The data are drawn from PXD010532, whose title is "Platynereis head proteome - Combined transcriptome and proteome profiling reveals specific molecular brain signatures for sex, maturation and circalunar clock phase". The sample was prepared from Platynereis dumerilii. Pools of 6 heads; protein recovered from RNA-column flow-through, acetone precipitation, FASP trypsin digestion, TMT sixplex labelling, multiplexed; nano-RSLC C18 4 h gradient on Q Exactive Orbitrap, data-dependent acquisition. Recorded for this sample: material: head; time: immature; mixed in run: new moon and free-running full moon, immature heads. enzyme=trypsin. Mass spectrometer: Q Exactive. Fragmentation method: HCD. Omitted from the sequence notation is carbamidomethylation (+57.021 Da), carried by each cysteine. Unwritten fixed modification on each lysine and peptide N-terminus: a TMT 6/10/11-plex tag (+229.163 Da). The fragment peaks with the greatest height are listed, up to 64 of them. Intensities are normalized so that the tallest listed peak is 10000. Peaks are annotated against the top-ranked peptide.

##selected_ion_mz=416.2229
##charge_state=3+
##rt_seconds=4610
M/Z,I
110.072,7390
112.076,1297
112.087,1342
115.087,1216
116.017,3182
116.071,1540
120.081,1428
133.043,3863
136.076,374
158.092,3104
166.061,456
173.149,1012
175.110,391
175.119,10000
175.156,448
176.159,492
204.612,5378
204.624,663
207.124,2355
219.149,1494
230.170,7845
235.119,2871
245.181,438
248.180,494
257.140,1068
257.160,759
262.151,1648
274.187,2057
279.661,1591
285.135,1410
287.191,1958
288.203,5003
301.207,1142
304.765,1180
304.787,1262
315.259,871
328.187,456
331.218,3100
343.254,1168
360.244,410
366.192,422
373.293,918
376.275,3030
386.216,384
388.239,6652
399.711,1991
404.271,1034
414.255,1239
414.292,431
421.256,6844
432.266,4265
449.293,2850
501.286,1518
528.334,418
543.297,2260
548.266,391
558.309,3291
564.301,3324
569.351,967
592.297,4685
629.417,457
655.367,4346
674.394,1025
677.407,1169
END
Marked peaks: 175.119 (y1); 274.187 (y2); 421.256 (y3); 558.309 (y4); 279.661 (y4^2); 655.367 (y5); 328.187 (y5^2); 331.218 (b1); 432.266 (b2); 592.297 (b3); 158.092 (y1-NH3); 257.160 (y2-NH3); 414.255 (b2-H2O); 404.271 (a2); 564.301 (a3); 207.124 (internal PH-CO); 235.119 (internal PH); 257.140 (internal HF-CO); 285.135 (internal HF); 110.072 (imm H); 112.087 (imm R-NH3); 120.081 (imm F); 133.043 (imm C(cam)); 230.170 (tag ion)
Suggested sequence: TTCPHFVR
Match confidence: 99%
Mods: only the fixed ones
Mass error: -1.8 ppm
Source protein: Myosin (A0A023PPQ5)
Protein positions: 664-671
Residues the ladder does not order: none